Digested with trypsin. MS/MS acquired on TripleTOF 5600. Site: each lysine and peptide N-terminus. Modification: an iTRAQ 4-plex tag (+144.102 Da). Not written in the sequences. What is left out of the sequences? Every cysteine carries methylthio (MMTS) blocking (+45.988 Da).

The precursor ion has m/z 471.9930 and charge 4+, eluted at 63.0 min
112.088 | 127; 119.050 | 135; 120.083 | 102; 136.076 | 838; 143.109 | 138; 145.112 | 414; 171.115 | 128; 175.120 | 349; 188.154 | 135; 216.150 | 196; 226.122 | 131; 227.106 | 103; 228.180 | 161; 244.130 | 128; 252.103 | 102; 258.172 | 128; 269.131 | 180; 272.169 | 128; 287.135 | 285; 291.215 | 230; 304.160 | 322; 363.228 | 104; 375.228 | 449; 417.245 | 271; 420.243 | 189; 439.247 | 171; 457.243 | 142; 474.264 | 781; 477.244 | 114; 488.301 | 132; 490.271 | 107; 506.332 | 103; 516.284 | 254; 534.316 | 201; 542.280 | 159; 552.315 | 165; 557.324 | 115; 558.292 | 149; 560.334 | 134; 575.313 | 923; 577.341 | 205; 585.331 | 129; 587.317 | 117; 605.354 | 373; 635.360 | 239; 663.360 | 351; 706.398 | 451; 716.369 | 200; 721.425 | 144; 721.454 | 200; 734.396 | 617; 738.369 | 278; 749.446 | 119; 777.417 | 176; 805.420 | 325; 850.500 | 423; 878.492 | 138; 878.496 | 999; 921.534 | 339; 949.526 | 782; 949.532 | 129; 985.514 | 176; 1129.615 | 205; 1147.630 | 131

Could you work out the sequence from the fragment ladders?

The uncharged mass of the precursor at m/z 471.9930 (4+) is 1883.943 Da.

With water plus a proton (19.018) as the starting point, the y ladder from the C-terminus reads:
y1 175.120: +156.102 = R
y2 304.160: +129.040 = E
y3 417.245: +113.085 = L/I
y4 474.264: +57.019 = G
y5 575.313: +101.049 = T
y6 738.369: +163.056 = Y
From the last y ion to the whole peptide (MH+): 1146.58 = unidentified residues

b ladder, read from the N-terminal end, beginning with a proton (1.007):
b1 216.150: +215.143 = A with the terminal +144.10
b3 420.243: +204.093 = possibly F + G (order not shown)
b5 749.446: +329.203 = possibly G + K(+144.10) (order not shown)
b6 878.496: +129.050 = E
b7 949.532: +71.036 = A
b9 1147.630: +198.098 = possibly P + T (order not shown)

These steps get as far as A(204.093 Da)(329.203 Da)EA(198.098 Da)YTGLER, leaving the gaps open. Leu and Ile weigh the same, so both are written L.

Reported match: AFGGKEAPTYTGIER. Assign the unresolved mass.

FG accounts for the 204.093 gap (calc. 204.090).
GK(itraq4) accounts for the 329.203 gap (calc. 329.218).
PT accounts for the 198.098 gap (calc. 198.100).
The peptide's calculated mass is 1883.998 Da.

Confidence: good
Interpreted peaks: 120.083 is F immonium | 136.076 is Y immonium | 175.120 is y1 | 188.154 is a1 | 216.150 is b1 | 287.135 is y2-17 | 304.160 is y2 | 375.228 is b5^2+ | 417.245 is y3 | 420.243 is b3 | 457.243 is y4-17 | 474.264 is y4 | 534.316 is FGGK internal | 558.292 is y5-17 | 575.313 is y5 | 721.454 is a5 | 738.369 is y6 | 749.446 is b5 | 850.500 is a6 | 878.496 is b6 | 921.534 is a7 | 949.532 is b7 | 1129.615 is b9-18 | 1147.630 is b9